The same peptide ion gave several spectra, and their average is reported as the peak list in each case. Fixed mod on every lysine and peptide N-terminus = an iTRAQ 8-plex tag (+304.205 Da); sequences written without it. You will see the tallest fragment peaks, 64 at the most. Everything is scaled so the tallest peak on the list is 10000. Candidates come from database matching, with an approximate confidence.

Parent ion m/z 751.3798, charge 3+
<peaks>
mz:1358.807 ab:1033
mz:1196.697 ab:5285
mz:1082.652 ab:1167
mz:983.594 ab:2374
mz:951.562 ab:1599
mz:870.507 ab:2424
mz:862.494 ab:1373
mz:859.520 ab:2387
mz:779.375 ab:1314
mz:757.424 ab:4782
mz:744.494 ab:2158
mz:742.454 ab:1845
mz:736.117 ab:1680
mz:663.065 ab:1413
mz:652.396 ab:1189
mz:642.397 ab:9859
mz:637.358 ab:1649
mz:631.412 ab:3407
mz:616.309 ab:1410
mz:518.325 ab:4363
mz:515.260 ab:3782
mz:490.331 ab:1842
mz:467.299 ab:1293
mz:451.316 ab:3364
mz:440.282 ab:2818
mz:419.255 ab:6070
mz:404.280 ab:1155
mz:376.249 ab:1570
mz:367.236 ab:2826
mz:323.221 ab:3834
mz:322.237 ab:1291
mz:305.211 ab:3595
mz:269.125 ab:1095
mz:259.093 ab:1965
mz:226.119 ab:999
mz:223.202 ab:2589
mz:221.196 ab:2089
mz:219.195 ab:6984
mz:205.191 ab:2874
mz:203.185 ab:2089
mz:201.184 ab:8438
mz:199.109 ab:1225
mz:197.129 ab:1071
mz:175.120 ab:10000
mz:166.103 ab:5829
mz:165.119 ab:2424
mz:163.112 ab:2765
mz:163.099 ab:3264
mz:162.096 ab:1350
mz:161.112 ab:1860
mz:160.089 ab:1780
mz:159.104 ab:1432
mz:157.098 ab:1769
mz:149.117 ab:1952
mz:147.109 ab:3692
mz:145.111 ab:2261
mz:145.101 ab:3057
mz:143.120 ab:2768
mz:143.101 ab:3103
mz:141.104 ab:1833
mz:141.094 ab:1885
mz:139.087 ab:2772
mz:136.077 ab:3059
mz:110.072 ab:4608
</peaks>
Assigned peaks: y1 at 175.120, y4 at 515.260, cleaved tag at 305.211, imm(Y) at 136.077, y5 at 616.309, y6 at 779.375
Peptide matches:
* Q(-17.03)IGIYSPNGQQYTPQDR [very likely, 90%]
Modified residues: cyclisation to pyroglutamate on Q1; Monoisotopic mass: 2251.1176 Da; Explained intensity: 13%; Taxon: Escherichia coli; Order not shown by the fragments: Q1-Q11, P14-D16

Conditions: The sample material stems from Escherichia coli. Fragmentation technique: HCD.